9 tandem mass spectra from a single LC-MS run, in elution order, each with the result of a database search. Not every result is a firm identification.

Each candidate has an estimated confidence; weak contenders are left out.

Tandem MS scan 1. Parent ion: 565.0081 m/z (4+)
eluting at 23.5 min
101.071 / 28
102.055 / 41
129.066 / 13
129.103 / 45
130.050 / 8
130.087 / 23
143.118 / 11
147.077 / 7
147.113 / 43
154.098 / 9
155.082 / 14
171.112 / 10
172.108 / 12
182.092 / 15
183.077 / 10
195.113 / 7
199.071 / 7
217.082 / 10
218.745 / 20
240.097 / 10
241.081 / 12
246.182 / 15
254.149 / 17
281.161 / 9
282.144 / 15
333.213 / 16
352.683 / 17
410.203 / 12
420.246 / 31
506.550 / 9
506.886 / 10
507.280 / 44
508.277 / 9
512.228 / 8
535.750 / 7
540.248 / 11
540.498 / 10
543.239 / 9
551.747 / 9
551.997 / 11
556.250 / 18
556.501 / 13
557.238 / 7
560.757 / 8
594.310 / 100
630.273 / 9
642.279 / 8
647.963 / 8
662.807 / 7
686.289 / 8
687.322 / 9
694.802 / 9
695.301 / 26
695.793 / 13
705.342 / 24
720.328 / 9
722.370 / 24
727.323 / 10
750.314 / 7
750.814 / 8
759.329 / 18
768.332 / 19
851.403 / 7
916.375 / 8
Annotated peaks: {"147.113": "y1 +K", "246.182": "y2 +V", "333.213": "y3 +S", "420.246": "y4 +S", "507.280": "y5 +S", "594.310": "y6 +S", "722.370": "y7 +Q", "851.403": "y8 +E", "720.328": "y13^2", "768.332": "b13^2", "642.279": "b17^3", "129.103": "y1-18", "130.087": "y1-17", "705.342": "y7-17", "352.683": "y7-18^2", "182.092": "b2-18", "183.077": "b2-17", "281.161": "b3-18", "282.144": "b3-17", "410.203": "b4-18", "557.238": "b5-18", "916.375": "b8-17", "694.802": "b12-18^2", "695.301": "b12-17^2", "759.329": "b13-18^2", "101.071": "a1", "172.108": "a2", "560.757": "prec-17^4", "143.118": "internal-AV-28", "171.112": "internal-AV", "199.071": "internal-SE-18", "217.082": "internal-SE", "102.055": "imm E"}
Rank 1: QAVEM[Oxidation]KN[Deamidated]DKSEEEQSSSSVK (probable, 95%)
Chemical formula: C89H149N25O41S | Intensity explained: 68% | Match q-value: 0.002 | Stretches of unproven order: Q1-N7, D8-E12

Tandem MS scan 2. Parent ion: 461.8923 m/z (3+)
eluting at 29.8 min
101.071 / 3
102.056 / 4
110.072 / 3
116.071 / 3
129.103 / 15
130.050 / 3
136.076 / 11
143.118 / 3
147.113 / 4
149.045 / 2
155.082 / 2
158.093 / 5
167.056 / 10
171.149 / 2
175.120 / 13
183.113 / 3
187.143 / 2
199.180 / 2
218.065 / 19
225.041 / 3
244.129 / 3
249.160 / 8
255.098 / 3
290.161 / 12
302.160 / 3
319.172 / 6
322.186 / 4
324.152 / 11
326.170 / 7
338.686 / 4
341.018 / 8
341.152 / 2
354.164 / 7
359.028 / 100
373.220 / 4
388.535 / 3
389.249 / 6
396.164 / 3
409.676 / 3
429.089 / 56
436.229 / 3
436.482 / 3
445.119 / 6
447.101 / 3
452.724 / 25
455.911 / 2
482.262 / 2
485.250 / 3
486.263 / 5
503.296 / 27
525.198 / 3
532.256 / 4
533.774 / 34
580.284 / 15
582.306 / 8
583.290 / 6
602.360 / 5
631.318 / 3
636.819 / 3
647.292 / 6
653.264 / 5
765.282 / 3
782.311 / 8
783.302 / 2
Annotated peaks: {"175.120": "y1 +R", "389.249": "y3 +TL", "503.296": "y4 +N", "602.360": "y5 +V", "396.164": "b3 +SNH[Carbamidomethyl]", "525.198": "b4 +E", "653.264": "b5 +Q", "782.311": "b6 +E", "158.093": "y1-17", "486.263": "y4-17", "583.290": "y9-17^2", "765.282": "b6-17", "101.071": "imm Q", "102.056": "imm E", "110.072": "imm H"}
Rank 1: SNH[Carbamidomethyl]EQEVNTLR (possible, 45%); or [Carbamidomethyl]-SNHEQEVNTLR (unlikely, 30%)
These differ only in where the modification sits.

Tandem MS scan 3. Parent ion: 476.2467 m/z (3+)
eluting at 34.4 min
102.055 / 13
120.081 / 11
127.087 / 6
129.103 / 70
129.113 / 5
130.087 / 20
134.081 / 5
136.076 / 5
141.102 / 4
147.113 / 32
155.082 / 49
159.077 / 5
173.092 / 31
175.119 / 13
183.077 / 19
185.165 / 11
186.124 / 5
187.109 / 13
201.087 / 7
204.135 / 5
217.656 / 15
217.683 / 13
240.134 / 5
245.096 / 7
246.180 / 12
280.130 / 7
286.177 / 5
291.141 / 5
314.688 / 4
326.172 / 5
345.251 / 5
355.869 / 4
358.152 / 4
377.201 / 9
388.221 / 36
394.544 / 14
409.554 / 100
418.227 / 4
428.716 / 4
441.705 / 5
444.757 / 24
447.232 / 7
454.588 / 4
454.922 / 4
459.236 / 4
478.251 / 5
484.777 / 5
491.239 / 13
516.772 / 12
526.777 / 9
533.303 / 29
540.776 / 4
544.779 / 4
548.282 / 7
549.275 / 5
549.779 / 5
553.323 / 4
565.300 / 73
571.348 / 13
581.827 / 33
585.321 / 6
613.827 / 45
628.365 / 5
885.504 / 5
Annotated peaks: {"147.113": "y1 +K", "246.180": "y2 +V", "345.251": "y3 +V", "571.348": "y5 +PE", "286.177": "y5^2", "885.504": "y7 +E[Carbamidomethyl]K", "516.772": "y8^2 +M[Oxidation]", "565.300": "y9^2 +P", "377.201": "y9^3", "613.827": "y10^2 +P", "409.554": "y10^3", "201.087": "b2 +EA", "129.103": "y1-18", "130.087": "y1-17", "484.777": "y8-64^2", "533.303": "y9-64^2", "581.827": "y10-64^2", "183.077": "b2-18", "280.130": "b3-18", "102.055": "a1", "173.092": "a2", "326.172": "internal-PEV"}
Rank 1: EAPPM[Oxidation]E[Carbamidomethyl]KPEVVK (possible, 50%); or EAPPM[Oxidation]EKPE[Carbamidomethyl]VVK (unlikely, 15%); or EAPPM[Oxidation]EK[Carbamidomethyl]PEVVK (unlikely, 5%)
These differ only in where the modification sits.

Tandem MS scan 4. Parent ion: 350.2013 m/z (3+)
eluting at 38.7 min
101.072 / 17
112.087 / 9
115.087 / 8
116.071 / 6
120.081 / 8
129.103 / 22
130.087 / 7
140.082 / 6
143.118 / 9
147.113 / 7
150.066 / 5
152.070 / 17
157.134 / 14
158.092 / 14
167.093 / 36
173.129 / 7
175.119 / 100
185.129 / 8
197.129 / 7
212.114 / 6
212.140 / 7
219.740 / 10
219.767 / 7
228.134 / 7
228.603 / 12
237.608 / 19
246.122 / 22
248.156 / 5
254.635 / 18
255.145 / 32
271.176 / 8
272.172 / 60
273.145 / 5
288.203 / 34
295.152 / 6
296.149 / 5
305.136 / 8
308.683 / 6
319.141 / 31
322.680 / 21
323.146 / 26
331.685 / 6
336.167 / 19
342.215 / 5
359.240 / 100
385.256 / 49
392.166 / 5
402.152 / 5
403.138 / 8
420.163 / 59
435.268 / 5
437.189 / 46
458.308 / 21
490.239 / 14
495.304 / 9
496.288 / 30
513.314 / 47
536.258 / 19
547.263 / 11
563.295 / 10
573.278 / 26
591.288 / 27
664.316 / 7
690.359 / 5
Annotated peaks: nothing assigned
Rank 1: unknown

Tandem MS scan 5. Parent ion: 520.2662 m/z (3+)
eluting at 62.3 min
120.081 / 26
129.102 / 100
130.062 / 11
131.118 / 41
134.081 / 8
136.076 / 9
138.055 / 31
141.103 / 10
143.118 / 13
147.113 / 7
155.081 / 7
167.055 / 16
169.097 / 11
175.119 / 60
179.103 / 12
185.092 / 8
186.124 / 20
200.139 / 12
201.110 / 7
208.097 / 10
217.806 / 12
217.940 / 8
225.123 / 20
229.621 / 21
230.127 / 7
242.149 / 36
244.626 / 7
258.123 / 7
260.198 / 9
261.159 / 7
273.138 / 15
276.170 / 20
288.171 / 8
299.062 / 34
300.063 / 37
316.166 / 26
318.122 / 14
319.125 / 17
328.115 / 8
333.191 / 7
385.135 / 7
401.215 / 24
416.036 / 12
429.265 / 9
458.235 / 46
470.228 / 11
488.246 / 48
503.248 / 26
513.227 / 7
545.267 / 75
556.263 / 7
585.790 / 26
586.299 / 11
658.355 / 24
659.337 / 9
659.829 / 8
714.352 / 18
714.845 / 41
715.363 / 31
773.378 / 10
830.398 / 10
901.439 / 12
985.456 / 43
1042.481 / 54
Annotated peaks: {"175.119": "y1 +R", "458.235": "y3 +PE[Carbamidomethyl]", "229.621": "y3^2", "545.267": "y4 +S", "273.138": "y4^2", "658.355": "y5 +I", "830.398": "y7 +DG", "1042.481": "y9 +PD", "585.790": "y10^2 +K", "242.149": "b2 +IQ", "901.439": "b8", "513.227": "y9-17^2", "714.352": "y12-18^2", "714.845": "y12-17^2", "225.123": "b2-17", "185.092": "internal-SP", "276.170": "internal-FK", "328.115": "internal-PDD", "385.135": "internal-PDDG", "120.081": "imm F"}
Rank 1: IQFKPDDGISPE[Carbamidomethyl]R (likely, 65%)

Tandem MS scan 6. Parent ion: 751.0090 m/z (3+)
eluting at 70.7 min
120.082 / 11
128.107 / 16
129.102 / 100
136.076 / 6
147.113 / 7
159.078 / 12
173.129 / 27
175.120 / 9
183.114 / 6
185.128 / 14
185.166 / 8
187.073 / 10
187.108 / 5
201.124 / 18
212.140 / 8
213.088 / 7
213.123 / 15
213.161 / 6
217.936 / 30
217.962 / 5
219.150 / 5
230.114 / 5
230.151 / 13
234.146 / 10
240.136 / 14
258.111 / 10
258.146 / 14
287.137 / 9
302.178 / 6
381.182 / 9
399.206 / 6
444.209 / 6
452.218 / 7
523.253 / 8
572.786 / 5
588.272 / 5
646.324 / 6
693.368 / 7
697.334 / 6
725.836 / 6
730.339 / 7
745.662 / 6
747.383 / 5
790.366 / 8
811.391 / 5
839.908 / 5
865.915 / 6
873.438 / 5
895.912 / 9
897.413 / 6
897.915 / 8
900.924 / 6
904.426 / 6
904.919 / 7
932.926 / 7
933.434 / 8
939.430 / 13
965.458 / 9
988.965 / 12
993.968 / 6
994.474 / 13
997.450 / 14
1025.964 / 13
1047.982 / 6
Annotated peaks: {"147.113": "y1 +K", "234.146": "y2 +S", "381.182": "y3 +M[Oxidation]", "452.218": "y4 +A", "523.253": "y5 +A", "693.368": "y7 +AV", "725.836": "y13^2", "790.366": "y14^2 +E", "897.413": "y16^2 +DV", "932.926": "y17^2 +A", "997.450": "y18^2 +E", "1025.964": "y19^2 +G", "201.124": "b2 +VT", "258.146": "b3 +G", "129.102": "y1-18", "873.438": "y9-64", "900.924": "y17-64^2", "183.114": "b2-18", "240.136": "b3-18", "173.129": "a2", "230.151": "a3", "258.111": "internal-GEA", "120.082": "imm F", "897.915": "y16^2 iso1", "933.434": "y17^2 iso1"}
Rank 1: VTGEADVEFATH[Carbamidomethyl]EDAVAAM[Oxidation]SK (unlikely, 25%); or VTGEADVE[Carbamidomethyl]FATHEDAVAAM[Oxidation]SK (unlikely, 20%); or VTGEAD[Carbamidomethyl]VEFATHEDAVAAM[Oxidation]SK (unlikely, 10%); or VTGEADVEFATHE[Carbamidomethyl]DAVAAM[Oxidation]SK (unlikely, 10%)
These differ only in where the modification sits.

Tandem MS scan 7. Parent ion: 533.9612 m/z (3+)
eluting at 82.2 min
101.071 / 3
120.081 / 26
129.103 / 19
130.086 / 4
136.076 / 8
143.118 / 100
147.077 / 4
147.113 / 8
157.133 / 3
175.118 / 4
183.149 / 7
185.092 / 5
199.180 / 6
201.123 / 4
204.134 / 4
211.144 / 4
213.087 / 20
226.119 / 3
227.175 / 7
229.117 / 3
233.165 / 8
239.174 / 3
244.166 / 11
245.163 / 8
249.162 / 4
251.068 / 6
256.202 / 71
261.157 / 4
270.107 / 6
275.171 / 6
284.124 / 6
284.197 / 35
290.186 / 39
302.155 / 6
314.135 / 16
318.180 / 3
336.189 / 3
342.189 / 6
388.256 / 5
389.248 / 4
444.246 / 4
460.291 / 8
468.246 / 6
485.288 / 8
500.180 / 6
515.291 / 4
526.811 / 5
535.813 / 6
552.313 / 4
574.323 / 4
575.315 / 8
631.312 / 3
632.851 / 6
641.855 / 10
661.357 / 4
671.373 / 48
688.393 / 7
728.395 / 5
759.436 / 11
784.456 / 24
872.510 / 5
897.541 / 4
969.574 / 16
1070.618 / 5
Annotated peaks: {"147.113": "y1 +K", "389.248": "y3 +NK", "460.291": "y4 +A", "575.315": "y5 +D", "688.393": "y6 +L", "759.436": "y7 +A", "872.510": "y8 +L", "969.574": "y9 +P", "485.288": "y9^2", "1070.618": "y10 +T", "535.813": "y10^2", "641.855": "y12^2 +PD", "318.180": "b2 +[Carbamidomethyl]-LF", "631.312": "b5 +PDT", "129.103": "y1-18", "130.086": "y1-17", "671.373": "y6-17", "336.189": "y6-17^2", "526.811": "y10-18^2", "632.851": "y12-18^2", "143.118": "a1", "290.186": "a2", "183.149": "internal-PL-28", "185.092": "internal-PD-28", "201.123": "internal-LD-28", "211.144": "internal-PL", "213.087": "internal-PD", "229.117": "internal-LD", "314.135": "internal-PDT", "120.081": "imm F"}
Rank 1: [Carbamidomethyl]-LFPDTPLALDANKK (likely, 70%)

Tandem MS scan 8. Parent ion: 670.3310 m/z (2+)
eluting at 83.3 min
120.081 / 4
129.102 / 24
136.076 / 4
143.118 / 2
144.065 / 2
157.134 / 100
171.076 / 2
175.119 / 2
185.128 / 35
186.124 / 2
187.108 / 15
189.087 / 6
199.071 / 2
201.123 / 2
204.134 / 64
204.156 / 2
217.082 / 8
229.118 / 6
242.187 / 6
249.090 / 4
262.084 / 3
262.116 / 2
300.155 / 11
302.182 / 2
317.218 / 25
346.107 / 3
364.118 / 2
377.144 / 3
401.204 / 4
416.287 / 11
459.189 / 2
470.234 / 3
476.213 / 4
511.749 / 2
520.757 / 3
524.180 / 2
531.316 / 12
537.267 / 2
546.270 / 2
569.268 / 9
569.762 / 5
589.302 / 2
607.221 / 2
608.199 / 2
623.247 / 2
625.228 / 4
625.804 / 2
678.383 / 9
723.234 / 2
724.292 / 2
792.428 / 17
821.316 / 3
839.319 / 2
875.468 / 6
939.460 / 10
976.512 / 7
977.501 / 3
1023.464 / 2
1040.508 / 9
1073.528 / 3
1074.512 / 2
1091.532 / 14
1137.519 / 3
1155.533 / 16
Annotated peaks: nothing assigned
Rank 1: no peptide assigned

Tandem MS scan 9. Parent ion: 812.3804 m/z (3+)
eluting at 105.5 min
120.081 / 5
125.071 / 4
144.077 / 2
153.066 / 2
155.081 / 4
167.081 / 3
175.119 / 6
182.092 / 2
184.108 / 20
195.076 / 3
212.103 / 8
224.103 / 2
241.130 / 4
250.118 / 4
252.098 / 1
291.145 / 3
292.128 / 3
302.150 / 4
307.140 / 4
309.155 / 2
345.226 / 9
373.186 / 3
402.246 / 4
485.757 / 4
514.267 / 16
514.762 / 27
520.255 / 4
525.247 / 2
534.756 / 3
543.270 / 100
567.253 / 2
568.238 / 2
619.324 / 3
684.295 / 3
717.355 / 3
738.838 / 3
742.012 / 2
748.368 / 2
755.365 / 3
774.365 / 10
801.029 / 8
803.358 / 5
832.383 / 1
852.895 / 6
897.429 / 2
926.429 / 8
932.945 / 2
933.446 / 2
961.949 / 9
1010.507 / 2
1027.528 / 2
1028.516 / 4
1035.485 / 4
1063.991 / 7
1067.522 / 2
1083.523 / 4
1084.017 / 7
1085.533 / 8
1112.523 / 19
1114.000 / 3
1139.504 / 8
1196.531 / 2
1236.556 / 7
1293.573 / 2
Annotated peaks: {"175.119": "y1 +R", "345.226": "y3 +AV", "717.355": "y6 +AE[Carbamidomethyl]D", "832.383": "y7 +D", "1085.533": "y9 +PR", "543.270": "y9^2", "738.838": "y12^2 +FED", "803.358": "y13^2 +E", "852.895": "y14^2 +V", "926.429": "y15^2 +F", "961.949": "y16^2 +A", "1035.485": "y17^2 +F", "1063.991": "y18^2 +G", "1112.523": "y19^2 +P", "742.012": "y19^3", "774.365": "y20^3 +P", "212.103": "b2 +NP", "309.155": "b3 +P", "1067.522": "y9-18", "534.756": "y9-17^2", "195.076": "b2-17", "291.145": "b3-18", "292.128": "b3-17", "567.253": "b6-17", "184.108": "a2", "155.081": "internal-PG", "302.150": "internal-PGF", "373.186": "internal-PGFA", "520.255": "internal-PGFAF", "619.324": "internal-PGFAFV", "120.081": "imm F"}
Rank 1: NPPGFAFVEFEDPRDAE[Carbamidomethyl]DAVR (unlikely, 35%); or NPPGFAFVEFEDPRDAED[Carbamidomethyl]AVR (unlikely, 30%)
These differ only in where the modification sits.

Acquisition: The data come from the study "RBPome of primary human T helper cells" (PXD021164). Source species: Homo sapiens. Sample conditions: material: CD4+ T helper cells (TH0 culture); treatment: UV crosslinking; extract: oligo-dT RNA interactome capture eluate, RNase treated. The sample was digested using trypsin. Recorded with HCD fragmentation (instrument: Q Exactive HF).